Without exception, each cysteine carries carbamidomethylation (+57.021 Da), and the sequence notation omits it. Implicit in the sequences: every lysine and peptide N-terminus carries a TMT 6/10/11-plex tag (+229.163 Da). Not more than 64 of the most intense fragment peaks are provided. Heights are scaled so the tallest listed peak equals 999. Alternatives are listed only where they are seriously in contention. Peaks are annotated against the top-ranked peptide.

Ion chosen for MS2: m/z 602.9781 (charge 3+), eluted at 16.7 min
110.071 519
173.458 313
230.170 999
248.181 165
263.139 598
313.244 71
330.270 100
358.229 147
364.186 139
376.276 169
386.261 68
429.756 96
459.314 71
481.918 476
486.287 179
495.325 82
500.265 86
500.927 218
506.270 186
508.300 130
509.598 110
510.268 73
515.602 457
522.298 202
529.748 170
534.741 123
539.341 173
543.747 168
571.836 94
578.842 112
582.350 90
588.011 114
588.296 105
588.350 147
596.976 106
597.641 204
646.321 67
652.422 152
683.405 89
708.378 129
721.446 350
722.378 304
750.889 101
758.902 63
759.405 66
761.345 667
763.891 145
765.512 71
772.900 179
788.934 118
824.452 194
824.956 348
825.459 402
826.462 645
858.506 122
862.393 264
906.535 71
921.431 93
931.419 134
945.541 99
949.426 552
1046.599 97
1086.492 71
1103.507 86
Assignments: tag ion (230.170), b4 (761.345), y2 (263.139), b6 (949.426), H immonium (110.071), y4 (721.446), b8(2+) (722.378), b5 (862.393), b2 (486.287), b9(2+) (772.900), b7(2+) (543.747), b1 (358.229), b9-H2O(2+) (763.891), y3 (364.186), b6-H2O (931.419), b7-H2O(2+) (534.741), y5 (858.506), precursor-H2O(3+) (596.976), y6 (945.541), y7 (1046.599), y5(2+) (429.756), a6 (921.431), int TSHK (683.405), b7 (1086.492), b3 (646.321)
Best candidate: QQCDTSHKTPF
Certainty: 0.99
Formula: C72[13C]8H125N19[15N]2O24S; Monoisotopic mass: 1805.9136 Da; Bonds covered: 9 of 10; From protein: Acrosin-binding protein (ACRBP, Q8NEB7); Observed mass: 1805.912 Da; Termini: one end was not made by the enzyme; Residues the ladder does not order: P10-F11

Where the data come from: Taxonomy: Homo sapiens. The enzyme used for digestion was trypsin. These are HCD spectra acquired on Orbitrap Fusion.